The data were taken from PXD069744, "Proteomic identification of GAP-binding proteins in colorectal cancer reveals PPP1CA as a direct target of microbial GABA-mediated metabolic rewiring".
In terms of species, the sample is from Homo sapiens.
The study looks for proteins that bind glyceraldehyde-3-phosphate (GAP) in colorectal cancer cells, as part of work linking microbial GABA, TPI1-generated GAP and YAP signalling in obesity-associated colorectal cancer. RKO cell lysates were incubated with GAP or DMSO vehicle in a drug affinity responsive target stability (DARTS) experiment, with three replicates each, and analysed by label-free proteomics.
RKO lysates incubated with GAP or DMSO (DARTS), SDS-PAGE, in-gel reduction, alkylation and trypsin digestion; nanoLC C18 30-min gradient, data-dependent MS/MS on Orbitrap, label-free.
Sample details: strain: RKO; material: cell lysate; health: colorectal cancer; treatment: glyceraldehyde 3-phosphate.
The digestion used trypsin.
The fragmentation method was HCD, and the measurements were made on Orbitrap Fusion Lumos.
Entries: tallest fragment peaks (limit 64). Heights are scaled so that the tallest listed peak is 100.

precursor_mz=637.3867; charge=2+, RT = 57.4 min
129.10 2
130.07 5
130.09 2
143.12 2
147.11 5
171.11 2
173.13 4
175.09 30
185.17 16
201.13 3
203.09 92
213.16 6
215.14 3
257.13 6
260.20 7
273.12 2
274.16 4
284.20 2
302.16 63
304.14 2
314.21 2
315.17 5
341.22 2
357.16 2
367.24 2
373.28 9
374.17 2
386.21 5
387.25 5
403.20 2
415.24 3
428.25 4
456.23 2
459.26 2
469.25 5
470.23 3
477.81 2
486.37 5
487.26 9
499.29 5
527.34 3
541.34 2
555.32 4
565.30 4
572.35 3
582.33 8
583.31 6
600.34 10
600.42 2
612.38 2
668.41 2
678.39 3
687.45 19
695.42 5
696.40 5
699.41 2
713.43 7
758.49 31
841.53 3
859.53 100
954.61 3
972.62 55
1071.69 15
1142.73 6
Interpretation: MATVAELKAVLK (prob. 95%)
Modified residues: none; Elemental formula: C57H104N14O16S; Error: +8.9 ppm; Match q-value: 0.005; From protein: Centrosomal protein 20 (CEP20, Q96NB1); Residues: 1-12; Neutral mass: 1272.759 Da; Residues whose order the peaks leave open: A5-V10
Annotation: [(129.10, "y1-H2O+"), (130.09, "y1-NH3+"), (147.11, "y1+"), (175.09, "a2+"), (203.09, "b2+"), (260.20, "y2+"), (284.20, "internal AVL"), (304.14, "b3+"), (403.20, "b4+"), (456.23, "b5-H2O+"), (527.34, "y10-H2O++"), (1071.69, "y10+"), (1142.73, "y11+")]